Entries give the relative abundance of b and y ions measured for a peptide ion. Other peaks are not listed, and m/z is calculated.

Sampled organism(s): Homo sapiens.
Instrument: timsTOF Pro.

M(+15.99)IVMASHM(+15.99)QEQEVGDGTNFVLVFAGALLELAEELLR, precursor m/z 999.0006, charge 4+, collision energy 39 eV
(261.127) 0.413 = b2, (288.203) 1.000 = y2,
(401.287) 0.599 = y3, (530.330) 0.725 = y4,
(659.372) 0.539 = y5, (659.783) 0.365 = b11++,
(724.304) 0.461 = b12++, (730.409) 0.665 = y6,
(773.839) 0.347 = b13++, (786.364) 0.587 = b7,
(802.349) 0.551 = b14++, (822.472) 0.240 = y15++,
(843.493) 0.569 = y7, (859.863) 0.335 = b15++,
(879.014) 0.545 = y16++, (928.548) 0.389 = y17++,
(933.399) 0.329 = b8, (972.536) 0.575 = y8,
(1069.453) 0.551 = b19++, (1085.620) 0.503 = y9,
(1118.987) 0.503 = b20++, (1269.741) 0.114 = y11,
(1318.559) 0.389 = b11, (1326.763) 0.311 = y12,
(1397.800) 0.054 = y13, (1398.146) 0.503 = b26++

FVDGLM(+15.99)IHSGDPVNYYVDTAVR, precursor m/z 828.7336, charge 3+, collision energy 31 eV
(247.144) 0.210 = b2, (330.687) 0.198 = y6++,
(345.224) 0.250 = y3, (362.171) 0.151 = b3,
(412.219) 0.046 = y7++, (419.193) 0.238 = b4,
(446.272) 0.312 = y4, (493.751) 0.292 = y8++,
(532.277) 0.098 = b5, (537.258) 0.102 = b10++,
(550.772) 0.630 = y9++, (561.299) 0.392 = y5,
(594.771) 0.464 = b11++, (643.298) 0.270 = b12++,
(648.833) 0.781 = y11++, (660.367) 1.000 = y6,
(679.312) 0.324 = b6, (692.832) 0.238 = b13++,
(706.346) 0.200 = y12++, (749.853) 0.578 = b14++,
(778.373) 0.161 = y14++, (792.396) 0.096 = b7,
(823.431) 0.788 = y7, (831.385) 0.853 = b15++,
(846.902) 0.242 = y15++, (903.444) 0.016 = y16++,
(912.917) 0.177 = b16++, (929.455) 0.016 = b8,
(962.451) 0.149 = b17++, (976.962) 0.151 = y17++,
(986.494) 0.361 = y8, (1019.964) 0.063 = b18++,
(1033.504) 0.091 = y18++, (1062.015) 0.189 = y19++,
(1070.488) 0.236 = b19++, (1073.508) 0.040 = b10,
(1100.537) 0.313 = y9, (1119.528) 0.515 = y20++,
(1155.541) 0.042 = b21++, (1169.063) 0.350 = y21++,
(1188.535) 0.152 = b11, (1199.605) 0.084 = y10,
(1285.588) 0.131 = b12, (1296.658) 0.180 = y11,
(1384.657) 0.074 = b13, (1468.707) 0.091 = y13,
(1498.699) 0.102 = b14, (1661.763) 0.133 = b15

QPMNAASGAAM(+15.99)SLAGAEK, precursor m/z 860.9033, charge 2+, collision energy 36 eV
(276.155) 1.000 = y2, (357.159) 0.556 = b3,
(404.214) 0.627 = y4, (475.251) 0.865 = y5,
(588.335) 0.468 = y6, (613.276) 0.548 = b6,
(675.367) 0.278 = y7, (822.403) 0.341 = y8,
(828.367) 0.738 = b9, (893.440) 1.000 = y9,
(964.477) 0.278 = y10, (1021.498) 0.778 = y11,
(1108.530) 0.722 = y12, (1179.567) 0.365 = y13,
(1250.604) 0.357 = y14